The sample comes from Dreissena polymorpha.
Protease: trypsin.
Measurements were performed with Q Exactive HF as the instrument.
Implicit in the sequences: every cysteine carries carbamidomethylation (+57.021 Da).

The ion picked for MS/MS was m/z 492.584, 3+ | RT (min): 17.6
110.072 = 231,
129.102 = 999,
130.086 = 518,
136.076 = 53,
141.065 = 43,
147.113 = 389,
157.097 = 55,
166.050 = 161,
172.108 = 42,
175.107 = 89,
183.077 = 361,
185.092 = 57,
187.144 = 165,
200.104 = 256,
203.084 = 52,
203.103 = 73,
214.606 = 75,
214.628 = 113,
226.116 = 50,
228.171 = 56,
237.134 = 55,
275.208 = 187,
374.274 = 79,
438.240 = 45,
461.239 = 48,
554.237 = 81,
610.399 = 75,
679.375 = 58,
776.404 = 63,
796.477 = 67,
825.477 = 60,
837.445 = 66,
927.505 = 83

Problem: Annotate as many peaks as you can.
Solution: 147.113 y(1) +K, 275.208 y(2) +K, 374.274 y(3) +V, 610.399 y(5) +HV, 796.477 y(7) +AD, 927.505 y(8) +M, 200.104 b(2) +AQ, 129.102 y(1)-H2O, 130.086 y(1)-NH3, 183.077 b(2)-NH3, 172.108 a(2), 175.107 int(TT-CO), 185.092 int(TT-H2O), 203.084 int(MA), 203.103 int(TT), 228.171 int(VK), 237.134 int(HV), 110.072 imm. H

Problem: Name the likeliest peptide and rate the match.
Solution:
- AQTTM(ox)MADHVVKK - 85%
- AQTTMM(ox)ADHVVKK - 15%

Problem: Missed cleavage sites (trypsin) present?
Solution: Number missed: 1, directly after K12.

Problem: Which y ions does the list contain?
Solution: y1, y2, y3, y5, y7 and y8.

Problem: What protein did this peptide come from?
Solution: Uncharacterized protein (DPMN_036581, A0A9D4RNZ0), residues 909 to 921; it is shared, with other genes numbering 1.